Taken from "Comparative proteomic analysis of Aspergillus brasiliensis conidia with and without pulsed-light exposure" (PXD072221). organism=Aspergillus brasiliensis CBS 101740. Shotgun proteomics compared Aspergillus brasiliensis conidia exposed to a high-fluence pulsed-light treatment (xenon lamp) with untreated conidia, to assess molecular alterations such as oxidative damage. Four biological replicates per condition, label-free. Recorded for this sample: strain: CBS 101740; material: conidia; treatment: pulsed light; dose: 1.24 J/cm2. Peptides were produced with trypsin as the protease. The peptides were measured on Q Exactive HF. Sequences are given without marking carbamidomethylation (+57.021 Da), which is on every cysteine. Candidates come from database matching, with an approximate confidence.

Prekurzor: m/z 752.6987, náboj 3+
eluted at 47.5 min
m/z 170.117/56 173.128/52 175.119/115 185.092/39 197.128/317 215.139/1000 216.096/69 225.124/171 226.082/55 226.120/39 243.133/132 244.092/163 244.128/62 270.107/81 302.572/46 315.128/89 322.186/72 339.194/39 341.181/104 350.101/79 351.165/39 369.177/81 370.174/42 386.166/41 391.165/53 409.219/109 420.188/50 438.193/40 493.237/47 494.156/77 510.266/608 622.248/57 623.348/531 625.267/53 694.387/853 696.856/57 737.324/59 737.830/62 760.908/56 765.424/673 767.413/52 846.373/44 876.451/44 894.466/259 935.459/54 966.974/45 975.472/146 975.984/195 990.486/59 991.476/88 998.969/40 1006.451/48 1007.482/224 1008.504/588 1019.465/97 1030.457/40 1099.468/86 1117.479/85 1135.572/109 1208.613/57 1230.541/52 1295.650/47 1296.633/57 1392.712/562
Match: EIGSSM(ox)DKPSSINEAAITSFR
Confidence in the match: 99%
Modified residues: oxidation on M6 | Chemical formula: C94H154N26O36S | Precursor mass error: +0.1 ppm | Cleavages seen: 15 of 20 | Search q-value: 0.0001 | Protein: Phosphatidylserine decarboxylase (ASPBRDRAFT_49221, A0A1L9U396) | Location: 115-135
Assignments: y1 at 175.119 | int PS at 185.092 | a2 at 215.139 | int NE-CO at 216.096 | b2-H2O at 225.124 | int NE-H2O at 226.082 | b2 at 243.133 | int NE at 244.092 | int DK at 244.128 | int NEA at 315.128 | y2 at 322.186 | int DKP at 341.181 | int SM(ox)D at 350.101 | b4-H2O at 369.177 | int NEAA at 386.166 | int M(ox)DK at 391.165 | y3 at 409.219 | y4-NH3 at 493.237 | y4 at 510.266 | y5 at 623.348 | y6 at 694.387 | y13^2 at 696.856 | b14-H2O^2 at 737.324 | b14-NH3^2 at 737.830 | y14^2 at 760.908 | y7 at 765.424 | b8-H2O at 846.373 | y8-H2O at 876.451 | y8 at 894.466 | y17^2 at 935.459 | y9-H2O at 990.486 | y9-NH3 at 991.476 | y19-NH3^2 at 998.969 | y19^2 at 1007.482 | y9 at 1008.504 | b10-H2O at 1030.457 | b11-H2O at 1117.479 | y11 at 1208.613 | y12 at 1295.650 | y13 at 1392.712